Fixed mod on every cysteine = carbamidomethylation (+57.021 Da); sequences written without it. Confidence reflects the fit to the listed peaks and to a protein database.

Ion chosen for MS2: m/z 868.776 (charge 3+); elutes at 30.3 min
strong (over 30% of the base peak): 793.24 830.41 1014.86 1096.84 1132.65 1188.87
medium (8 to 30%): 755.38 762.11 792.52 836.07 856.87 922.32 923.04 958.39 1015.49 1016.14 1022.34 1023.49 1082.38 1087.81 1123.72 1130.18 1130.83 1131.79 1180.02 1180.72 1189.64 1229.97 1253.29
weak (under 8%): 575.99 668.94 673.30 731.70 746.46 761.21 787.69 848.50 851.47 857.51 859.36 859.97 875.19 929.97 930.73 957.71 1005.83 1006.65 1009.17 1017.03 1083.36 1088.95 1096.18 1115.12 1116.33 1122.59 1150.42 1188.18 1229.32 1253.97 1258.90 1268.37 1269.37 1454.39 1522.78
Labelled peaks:
- y12^2, 668.94
- y7, 746.46
- y21^3, 755.38
- y14^2, 762.11
- y15^2, 830.41
- y23^3, 836.07
- y17^2, 922.32
- b17^2, 929.97
- y18^2, 958.39
- b19^2, 1009.17
- y19^2, 1014.86
- y9, 1022.34
- y9 iso1, 1023.49
- b10, 1082.38
- b10 iso1, 1083.36
- y20-H2O^2, 1087.81
- y20^2, 1096.84
- b11-NH3, 1122.59
- b21^2, 1130.83
- b22^2, 1180.02
- y22^2, 1188.87
- b23^2, 1229.97
- y23^2, 1253.29
- y14, 1522.78
ID: VELAYNAIAHGEGEKFESAQDVVK
ID confidence: 99%
Formula: C115H178N30O39; Bond coverage: 16 of 23; From protein: 2,3-bisphosphoglycerate-independent phosphoglycerate mutase (gpmI, A0A2T5IN72); Position in protein: 198-221; Taxon: Trichococcus patagoniensis

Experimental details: Organism of origin: Trichococcus patagoniensis. Recorded for this sample: strain: DSM 18806T; material: cells; treatment: growth at 0 °C; extract: French press lysate, in-gel tryptic digest; fraction: gel slice b. The proteins were cleaved with trypsin. Fragment spectra were generated by CID and measured on LTQ Orbitrap. Expect fragment mass errors of up to 0.5 m/z.